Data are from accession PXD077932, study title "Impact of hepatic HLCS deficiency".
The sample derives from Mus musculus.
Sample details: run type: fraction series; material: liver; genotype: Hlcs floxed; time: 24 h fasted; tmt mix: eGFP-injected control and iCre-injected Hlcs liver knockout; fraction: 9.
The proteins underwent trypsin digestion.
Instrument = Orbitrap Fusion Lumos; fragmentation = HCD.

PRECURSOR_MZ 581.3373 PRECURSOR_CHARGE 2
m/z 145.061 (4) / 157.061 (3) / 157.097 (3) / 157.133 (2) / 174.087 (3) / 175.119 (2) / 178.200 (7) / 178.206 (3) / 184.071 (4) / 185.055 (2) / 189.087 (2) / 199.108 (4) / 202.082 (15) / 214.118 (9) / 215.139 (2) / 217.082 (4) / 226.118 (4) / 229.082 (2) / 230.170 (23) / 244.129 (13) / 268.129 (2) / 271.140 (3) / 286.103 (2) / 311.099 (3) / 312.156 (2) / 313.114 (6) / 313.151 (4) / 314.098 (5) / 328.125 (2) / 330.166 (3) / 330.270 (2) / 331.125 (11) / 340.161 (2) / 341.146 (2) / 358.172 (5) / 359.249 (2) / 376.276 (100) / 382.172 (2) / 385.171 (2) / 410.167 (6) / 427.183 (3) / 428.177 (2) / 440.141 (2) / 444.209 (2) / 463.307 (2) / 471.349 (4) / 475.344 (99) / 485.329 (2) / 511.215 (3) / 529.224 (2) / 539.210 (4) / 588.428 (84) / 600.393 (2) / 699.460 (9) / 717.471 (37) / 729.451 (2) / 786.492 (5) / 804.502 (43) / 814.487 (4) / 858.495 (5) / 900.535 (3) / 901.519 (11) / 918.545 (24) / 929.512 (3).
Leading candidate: SGVNSELVK[TMT6plex]
Posterior probability: 99%
Formula: C47[13C]4H89N12[15N]O17
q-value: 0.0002
From protein: Protein DEK (Dek, Q7TNV0)
Residues: 173-181
Neutral mass: 1160.660 Da
Residues whose order the peaks leave open: S1-G2
Peaks accounted for: 376.276 [y1]; 475.344 [y2]; 588.428 [y3]; 804.502 [y5]; 717.471 [y4]; 918.545 [y6]; 230.170 [whole tag]; 202.082 [NS internal]; 244.129 [b3]; 331.125 [NSE internal]; 901.519 [y6-NH3]; 214.118 [VN internal]; 699.460 [y4-H2O]; 313.114 [NSE-H2O internal]; 786.492 [y5-H2O]; 358.172 [b4]; 145.061 [b2]; 217.082 [SE internal]; 184.071 [NS-H2O internal]; 226.118 [b3-H2O]; 330.166 [SEL internal]; 174.087 [NS-CO internal]; 157.097 [GV internal]; 271.140 [GVN internal]; 900.535 [y6-H2O]; 359.249 [y1-NH3]; 341.146 [b4-NH3]; 312.156 [SEL-H2O internal]; 189.087 [SE-CO internal]; 444.209 [NSEL internal]; 340.161 [b4-H2O]; 428.177 [b5-NH3]